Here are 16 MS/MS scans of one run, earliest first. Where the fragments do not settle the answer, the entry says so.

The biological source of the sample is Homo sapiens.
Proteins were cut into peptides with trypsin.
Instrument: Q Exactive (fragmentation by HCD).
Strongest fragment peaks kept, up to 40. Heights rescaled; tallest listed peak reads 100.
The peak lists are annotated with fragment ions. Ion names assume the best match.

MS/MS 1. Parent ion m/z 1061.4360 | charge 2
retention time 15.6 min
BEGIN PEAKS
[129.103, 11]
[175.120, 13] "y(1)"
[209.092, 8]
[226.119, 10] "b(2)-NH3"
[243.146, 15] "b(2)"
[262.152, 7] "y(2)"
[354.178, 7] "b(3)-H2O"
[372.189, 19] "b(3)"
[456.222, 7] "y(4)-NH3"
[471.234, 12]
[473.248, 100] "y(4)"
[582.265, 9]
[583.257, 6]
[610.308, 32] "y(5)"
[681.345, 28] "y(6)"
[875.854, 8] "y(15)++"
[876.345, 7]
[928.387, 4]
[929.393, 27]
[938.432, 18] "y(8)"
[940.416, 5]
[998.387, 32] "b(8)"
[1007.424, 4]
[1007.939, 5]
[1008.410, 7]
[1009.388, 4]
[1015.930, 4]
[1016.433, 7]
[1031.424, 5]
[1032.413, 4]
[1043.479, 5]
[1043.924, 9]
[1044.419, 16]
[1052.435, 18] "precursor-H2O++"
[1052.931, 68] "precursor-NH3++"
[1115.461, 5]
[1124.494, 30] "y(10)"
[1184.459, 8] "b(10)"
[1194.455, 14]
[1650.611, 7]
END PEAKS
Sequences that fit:
* NKEWSSEDGEPC(+57.02)AHPNSR, carrying a sodium ion in place of a proton (+21.982 Da) at an undetermined site (probable, 90%)
Neutral mass: 2120.857 Da

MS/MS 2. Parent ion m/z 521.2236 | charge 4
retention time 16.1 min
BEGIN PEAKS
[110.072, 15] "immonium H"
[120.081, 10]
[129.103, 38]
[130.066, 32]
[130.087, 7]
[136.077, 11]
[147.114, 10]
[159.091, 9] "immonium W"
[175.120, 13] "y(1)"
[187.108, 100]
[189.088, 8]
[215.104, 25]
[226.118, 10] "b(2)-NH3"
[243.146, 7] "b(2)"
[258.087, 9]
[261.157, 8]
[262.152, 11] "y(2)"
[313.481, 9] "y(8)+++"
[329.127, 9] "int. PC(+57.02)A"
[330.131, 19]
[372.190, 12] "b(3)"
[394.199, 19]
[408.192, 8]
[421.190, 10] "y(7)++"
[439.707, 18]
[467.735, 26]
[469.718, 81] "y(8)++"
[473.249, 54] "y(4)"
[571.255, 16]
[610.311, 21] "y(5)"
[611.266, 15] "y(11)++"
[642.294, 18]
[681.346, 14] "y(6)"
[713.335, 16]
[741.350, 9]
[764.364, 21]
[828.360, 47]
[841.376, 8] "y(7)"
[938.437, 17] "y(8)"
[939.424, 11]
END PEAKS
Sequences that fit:
* NKEWSSED(-18.01)GEPC(+57.02)AHPNSR (possible, 45%)
* NKEWSSEDGE(-18.01)PC(+57.02)AHPNSR (unlikely, 25%)
* NKEWS(-18.01)SEDGEPC(+57.02)AHPNSR (unlikely, 5%)
* NKEWSS(-18.01)EDGEPC(+57.02)AHPNSR (unlikely, 5%)
* something unlisted (unlikely, 20%)
Neutral mass: 2080.865 Da

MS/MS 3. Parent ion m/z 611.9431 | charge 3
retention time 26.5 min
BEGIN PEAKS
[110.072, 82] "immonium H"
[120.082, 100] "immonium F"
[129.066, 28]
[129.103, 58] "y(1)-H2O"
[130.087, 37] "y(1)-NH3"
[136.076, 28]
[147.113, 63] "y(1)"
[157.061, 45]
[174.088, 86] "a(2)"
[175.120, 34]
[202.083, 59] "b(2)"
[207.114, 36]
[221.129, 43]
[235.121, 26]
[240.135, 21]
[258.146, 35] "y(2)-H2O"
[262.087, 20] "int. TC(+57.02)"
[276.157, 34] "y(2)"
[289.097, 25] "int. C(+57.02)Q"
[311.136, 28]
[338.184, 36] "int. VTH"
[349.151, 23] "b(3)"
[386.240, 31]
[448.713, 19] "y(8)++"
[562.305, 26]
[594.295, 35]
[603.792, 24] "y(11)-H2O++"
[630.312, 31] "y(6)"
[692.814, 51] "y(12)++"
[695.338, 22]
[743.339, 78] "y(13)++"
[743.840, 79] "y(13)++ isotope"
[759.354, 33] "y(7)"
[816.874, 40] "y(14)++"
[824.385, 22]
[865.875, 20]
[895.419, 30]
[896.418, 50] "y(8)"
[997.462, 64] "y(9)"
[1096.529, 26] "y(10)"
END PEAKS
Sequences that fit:
* NSFTC(+57.02)QVTHEGN(-17.03)TVEK (likely, 70%)
* something unlisted (unlikely, 30%)
Neutral mass: 1832.807 Da

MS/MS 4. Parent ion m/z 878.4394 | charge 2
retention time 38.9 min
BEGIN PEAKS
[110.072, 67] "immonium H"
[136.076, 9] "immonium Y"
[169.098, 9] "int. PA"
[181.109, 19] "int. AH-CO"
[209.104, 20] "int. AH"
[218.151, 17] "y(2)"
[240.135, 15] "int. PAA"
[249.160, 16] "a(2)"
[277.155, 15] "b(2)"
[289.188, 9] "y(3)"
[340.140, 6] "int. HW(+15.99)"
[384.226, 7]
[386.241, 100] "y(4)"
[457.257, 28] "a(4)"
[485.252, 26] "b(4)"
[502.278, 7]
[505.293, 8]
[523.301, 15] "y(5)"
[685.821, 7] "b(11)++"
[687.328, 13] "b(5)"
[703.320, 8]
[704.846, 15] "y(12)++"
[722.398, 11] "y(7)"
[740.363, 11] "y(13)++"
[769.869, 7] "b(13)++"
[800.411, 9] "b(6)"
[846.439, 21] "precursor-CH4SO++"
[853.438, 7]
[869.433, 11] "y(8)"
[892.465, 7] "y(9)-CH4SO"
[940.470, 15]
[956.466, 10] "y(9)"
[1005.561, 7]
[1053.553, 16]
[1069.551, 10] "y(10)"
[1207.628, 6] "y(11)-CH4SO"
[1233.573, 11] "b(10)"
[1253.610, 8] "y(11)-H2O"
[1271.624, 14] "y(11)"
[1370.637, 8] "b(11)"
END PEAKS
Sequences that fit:
* YLAHW(+15.99)LSM(+15.99)AQHPAAK (likely, 75%)
* something unlisted (unlikely, 25%)
Neutral mass: 1754.864 Da

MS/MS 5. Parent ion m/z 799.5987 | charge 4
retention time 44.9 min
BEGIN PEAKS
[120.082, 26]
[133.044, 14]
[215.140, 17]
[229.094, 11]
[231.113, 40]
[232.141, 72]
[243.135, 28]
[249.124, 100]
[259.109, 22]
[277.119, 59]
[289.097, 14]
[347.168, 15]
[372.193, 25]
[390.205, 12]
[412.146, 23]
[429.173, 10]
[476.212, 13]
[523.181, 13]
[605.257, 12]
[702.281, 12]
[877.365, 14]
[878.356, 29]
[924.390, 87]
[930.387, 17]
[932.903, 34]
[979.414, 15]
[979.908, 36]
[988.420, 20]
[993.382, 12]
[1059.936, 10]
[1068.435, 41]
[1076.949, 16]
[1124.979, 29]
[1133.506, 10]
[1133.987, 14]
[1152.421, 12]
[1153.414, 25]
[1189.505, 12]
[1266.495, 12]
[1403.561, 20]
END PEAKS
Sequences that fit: unassigned
Neutral mass: 3194.366 Da

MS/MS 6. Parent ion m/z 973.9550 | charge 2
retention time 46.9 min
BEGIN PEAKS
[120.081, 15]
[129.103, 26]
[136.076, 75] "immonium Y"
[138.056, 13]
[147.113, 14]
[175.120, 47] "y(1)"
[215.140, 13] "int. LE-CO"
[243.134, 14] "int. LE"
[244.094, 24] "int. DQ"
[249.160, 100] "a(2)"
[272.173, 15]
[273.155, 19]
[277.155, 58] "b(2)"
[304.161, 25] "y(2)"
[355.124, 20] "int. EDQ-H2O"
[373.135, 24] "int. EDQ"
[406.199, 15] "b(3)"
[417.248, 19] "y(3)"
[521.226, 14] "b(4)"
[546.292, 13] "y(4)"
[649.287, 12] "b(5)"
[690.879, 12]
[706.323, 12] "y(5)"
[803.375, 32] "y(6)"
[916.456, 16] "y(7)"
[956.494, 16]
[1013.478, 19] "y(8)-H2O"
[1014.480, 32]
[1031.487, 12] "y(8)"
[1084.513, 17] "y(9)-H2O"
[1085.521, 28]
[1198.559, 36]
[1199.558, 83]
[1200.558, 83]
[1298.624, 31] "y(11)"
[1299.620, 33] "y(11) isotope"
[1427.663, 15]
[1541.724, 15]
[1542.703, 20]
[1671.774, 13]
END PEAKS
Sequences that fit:
* YLEDQVN(-17.03)ADLPC(+57.02)EIER (possible, 40%)
* something unlisted (possible, 60%)
Neutral mass: 1945.895 Da

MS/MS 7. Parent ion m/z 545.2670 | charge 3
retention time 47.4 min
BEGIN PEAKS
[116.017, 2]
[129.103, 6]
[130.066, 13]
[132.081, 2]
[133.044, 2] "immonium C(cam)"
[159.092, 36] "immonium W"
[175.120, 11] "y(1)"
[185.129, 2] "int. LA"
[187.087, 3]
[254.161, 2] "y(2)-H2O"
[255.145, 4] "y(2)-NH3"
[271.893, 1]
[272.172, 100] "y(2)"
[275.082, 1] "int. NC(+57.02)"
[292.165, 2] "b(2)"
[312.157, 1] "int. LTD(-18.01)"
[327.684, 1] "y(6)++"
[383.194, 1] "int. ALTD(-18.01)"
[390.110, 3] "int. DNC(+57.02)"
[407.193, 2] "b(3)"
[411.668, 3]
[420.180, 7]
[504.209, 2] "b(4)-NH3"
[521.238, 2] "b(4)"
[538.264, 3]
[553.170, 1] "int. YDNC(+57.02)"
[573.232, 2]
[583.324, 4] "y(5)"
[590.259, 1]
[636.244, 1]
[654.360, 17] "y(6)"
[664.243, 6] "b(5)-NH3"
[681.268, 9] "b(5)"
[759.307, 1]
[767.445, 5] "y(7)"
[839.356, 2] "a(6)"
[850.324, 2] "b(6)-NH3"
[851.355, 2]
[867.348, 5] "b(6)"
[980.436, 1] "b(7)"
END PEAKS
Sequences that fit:
* KYDNC(+57.02)WLALTD(-18.01)PR (possible, 45%)
* KYDNC(+57.02)WLALT(-18.01)DPR (possible, 40%)
Neutral mass: 1632.779 Da

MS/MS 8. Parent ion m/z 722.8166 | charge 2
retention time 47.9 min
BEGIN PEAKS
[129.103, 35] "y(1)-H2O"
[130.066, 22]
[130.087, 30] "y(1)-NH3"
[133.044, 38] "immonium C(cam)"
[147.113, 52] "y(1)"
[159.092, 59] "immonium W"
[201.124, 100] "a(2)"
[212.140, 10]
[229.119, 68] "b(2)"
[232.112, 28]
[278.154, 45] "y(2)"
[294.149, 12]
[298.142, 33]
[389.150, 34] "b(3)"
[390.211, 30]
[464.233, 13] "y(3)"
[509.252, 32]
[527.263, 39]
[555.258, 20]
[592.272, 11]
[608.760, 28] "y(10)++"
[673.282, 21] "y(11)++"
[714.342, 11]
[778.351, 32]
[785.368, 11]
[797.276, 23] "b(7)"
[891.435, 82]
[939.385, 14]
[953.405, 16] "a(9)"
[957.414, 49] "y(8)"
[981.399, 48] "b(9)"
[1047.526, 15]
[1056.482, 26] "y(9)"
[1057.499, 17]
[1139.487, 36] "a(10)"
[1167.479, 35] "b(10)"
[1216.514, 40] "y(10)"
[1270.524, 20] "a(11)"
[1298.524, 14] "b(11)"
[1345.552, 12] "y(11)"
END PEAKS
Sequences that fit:
* VEC(+57.02)VGDDIAWMK, carrying a sodium ion in place of a proton (+21.982 Da) at an undetermined site (probable, 90%)
Neutral mass: 1443.619 Da

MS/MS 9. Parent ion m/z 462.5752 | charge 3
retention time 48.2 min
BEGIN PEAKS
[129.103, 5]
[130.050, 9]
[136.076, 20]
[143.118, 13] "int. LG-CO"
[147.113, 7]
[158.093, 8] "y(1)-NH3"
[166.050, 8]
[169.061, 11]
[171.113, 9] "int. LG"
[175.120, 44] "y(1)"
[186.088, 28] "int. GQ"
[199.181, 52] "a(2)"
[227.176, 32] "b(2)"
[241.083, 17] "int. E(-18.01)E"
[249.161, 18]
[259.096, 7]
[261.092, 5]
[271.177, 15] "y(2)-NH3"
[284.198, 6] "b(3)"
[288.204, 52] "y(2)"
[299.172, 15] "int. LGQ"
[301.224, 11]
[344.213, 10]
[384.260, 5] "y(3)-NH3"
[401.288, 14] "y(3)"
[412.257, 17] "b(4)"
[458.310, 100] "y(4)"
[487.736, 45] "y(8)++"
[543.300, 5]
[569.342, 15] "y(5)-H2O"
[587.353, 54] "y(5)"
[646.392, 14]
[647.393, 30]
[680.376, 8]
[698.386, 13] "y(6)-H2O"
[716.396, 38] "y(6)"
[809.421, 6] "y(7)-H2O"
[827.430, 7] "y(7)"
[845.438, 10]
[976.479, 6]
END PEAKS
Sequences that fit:
* LLGQM(+15.99)E(-18.01)EEGILR (possible, 60%)
* LLGQM(+15.99)EE(-18.01)EGILR (unlikely, 25%)
Neutral mass: 1384.704 Da

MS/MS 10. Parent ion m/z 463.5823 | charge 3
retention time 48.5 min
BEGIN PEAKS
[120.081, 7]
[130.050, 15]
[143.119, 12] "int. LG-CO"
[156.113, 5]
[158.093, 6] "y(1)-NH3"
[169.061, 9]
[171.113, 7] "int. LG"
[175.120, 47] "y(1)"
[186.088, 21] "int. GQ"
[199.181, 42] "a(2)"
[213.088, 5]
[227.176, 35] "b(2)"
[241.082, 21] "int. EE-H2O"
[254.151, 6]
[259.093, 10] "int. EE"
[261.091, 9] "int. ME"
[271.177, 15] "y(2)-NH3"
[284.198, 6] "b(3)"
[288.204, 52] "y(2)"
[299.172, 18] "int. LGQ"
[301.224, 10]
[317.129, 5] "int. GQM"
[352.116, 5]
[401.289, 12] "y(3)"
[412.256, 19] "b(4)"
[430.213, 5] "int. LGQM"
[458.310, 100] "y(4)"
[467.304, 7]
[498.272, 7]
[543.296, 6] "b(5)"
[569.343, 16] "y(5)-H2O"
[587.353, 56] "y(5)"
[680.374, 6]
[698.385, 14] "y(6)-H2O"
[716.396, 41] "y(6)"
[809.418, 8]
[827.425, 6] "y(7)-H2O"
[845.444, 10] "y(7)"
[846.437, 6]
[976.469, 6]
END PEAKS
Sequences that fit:
* LLGQMEEEGILR via the M+1 peak (confident, 99%)
Modified residues: none; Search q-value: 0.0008; Neutral mass: 1387.725 Da (M+1 peak); Order taken from the database: none

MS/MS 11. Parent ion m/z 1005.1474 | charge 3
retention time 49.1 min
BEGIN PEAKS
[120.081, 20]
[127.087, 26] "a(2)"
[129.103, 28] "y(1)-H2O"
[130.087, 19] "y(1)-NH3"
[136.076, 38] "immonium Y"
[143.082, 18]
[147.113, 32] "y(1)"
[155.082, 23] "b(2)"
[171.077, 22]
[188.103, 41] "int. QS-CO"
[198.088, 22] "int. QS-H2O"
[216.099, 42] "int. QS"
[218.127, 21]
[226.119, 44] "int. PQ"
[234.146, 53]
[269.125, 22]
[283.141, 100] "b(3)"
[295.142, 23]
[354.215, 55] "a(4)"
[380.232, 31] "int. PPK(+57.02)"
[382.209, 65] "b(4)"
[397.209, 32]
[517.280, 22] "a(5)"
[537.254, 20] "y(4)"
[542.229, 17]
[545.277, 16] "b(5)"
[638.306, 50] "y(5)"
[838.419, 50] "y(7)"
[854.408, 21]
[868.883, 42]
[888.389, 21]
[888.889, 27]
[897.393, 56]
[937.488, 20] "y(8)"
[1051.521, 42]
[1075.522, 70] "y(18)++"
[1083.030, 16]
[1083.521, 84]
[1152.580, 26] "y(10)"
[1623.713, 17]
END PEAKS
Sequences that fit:
* GPQVYTM(+15.99)APPK(+57.02)EEMTQSQVSITC(+57.02)MVK (unlikely, 15%)
* GPQVYTMAPPK(+57.02)EEM(+15.99)TQSQVSITC(+57.02)MVK (unlikely, 10%)
* something unlisted (likely, 75%)
Neutral mass: 3012.420 Da

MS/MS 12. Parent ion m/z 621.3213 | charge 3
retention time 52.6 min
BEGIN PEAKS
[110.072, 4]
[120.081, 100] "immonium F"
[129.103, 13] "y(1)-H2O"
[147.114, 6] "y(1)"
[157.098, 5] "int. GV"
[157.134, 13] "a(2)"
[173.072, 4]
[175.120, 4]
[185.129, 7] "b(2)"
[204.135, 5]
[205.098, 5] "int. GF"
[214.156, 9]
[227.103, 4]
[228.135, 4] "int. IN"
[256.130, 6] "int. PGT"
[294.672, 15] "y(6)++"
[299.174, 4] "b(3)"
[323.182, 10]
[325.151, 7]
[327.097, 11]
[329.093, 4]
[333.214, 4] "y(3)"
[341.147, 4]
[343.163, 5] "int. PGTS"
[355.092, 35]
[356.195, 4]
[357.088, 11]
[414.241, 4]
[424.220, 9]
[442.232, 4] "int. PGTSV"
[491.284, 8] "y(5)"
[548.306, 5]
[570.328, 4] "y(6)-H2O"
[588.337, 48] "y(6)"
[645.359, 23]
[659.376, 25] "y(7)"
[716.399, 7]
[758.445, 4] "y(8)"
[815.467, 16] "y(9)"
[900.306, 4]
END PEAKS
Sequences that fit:
* AINPE(+57.02)NGFFGVAPGTSVK (possible, 50%)
* (+57.02)-AINPENGFFGVAPGTSVK (unlikely, 20%)
* something unlisted (unlikely, 30%)
Neutral mass: 1860.942 Da

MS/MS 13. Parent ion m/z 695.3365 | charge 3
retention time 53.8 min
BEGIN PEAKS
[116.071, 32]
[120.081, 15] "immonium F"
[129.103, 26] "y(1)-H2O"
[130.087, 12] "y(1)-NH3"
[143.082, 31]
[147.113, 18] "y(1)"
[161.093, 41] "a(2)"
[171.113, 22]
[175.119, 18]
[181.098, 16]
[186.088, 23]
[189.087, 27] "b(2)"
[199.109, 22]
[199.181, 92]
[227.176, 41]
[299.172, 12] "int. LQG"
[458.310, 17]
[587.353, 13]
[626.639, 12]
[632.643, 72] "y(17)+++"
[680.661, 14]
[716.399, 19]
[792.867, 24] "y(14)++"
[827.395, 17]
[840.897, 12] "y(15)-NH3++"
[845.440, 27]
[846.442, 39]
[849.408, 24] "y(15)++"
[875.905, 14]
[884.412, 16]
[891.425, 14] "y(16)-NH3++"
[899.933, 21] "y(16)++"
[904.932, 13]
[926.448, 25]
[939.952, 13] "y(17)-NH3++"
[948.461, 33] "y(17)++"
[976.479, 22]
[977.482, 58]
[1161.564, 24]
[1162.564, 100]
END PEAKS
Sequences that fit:
* STPTLTVFPPSTEELQGNK and a calcium ion in place of two protons (+37.947 Da), position not fixed by the fragments (possible, 40%)
* something unlisted (possible, 60%)
Neutral mass: 2082.988 Da

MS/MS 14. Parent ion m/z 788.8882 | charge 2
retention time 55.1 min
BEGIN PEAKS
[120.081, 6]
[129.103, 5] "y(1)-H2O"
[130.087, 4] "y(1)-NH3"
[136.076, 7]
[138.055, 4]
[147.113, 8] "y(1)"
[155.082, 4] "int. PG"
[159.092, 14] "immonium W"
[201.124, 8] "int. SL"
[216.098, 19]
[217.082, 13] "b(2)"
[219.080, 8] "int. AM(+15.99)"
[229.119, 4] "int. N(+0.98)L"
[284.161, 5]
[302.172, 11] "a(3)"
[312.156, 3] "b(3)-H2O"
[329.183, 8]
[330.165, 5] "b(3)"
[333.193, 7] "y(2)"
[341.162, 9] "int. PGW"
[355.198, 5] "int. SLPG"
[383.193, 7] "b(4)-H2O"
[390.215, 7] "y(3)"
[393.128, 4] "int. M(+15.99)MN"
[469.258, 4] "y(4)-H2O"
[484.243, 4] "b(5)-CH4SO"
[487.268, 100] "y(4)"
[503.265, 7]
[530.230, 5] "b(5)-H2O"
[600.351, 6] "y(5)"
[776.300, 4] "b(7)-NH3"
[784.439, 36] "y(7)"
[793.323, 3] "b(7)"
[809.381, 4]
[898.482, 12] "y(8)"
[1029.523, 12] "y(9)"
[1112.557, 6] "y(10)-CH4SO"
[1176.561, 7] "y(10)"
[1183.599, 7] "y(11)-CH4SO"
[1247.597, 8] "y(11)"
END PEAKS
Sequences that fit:
* TN(+0.98)LAM(+15.99)MNPSLPGWK (probable, 85%)
* something unlisted (unlikely, 15%)
Modified residues: deamidation on N2 and oxidation on M5; Precursor error: +12.2 ppm; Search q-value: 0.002; Neutral mass: 1575.762 Da; Order taken from the database: T1-N2, P8-S9

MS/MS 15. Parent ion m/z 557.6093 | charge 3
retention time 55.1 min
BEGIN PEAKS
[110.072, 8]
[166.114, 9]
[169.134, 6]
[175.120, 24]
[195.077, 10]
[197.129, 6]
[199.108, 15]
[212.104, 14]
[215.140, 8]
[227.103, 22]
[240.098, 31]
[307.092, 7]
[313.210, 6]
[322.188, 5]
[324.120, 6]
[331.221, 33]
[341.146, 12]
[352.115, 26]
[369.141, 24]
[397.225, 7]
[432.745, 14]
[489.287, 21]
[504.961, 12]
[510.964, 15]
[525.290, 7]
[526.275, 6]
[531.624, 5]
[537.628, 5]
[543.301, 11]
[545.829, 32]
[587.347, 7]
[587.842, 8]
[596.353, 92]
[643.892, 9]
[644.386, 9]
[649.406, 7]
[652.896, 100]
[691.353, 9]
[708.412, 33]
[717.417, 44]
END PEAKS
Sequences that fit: unassigned
Neutral mass: 1669.806 Da

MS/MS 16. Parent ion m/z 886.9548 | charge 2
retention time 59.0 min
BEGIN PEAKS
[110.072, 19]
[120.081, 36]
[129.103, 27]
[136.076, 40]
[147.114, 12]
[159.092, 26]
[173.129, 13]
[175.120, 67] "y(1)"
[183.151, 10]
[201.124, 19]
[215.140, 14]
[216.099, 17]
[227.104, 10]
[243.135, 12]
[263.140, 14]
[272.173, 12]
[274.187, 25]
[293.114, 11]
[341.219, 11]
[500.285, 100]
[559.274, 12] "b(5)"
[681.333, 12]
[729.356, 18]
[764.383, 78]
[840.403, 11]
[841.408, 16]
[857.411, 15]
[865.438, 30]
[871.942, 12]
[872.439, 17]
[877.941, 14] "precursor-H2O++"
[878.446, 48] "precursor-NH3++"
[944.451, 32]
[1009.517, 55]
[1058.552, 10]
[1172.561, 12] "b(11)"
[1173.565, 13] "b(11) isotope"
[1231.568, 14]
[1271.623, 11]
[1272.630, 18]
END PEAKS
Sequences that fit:
* MSSRPGREDVGAAGARR (unlikely, 35%)
* something unlisted (likely, 65%)
Neutral mass: 1771.895 Da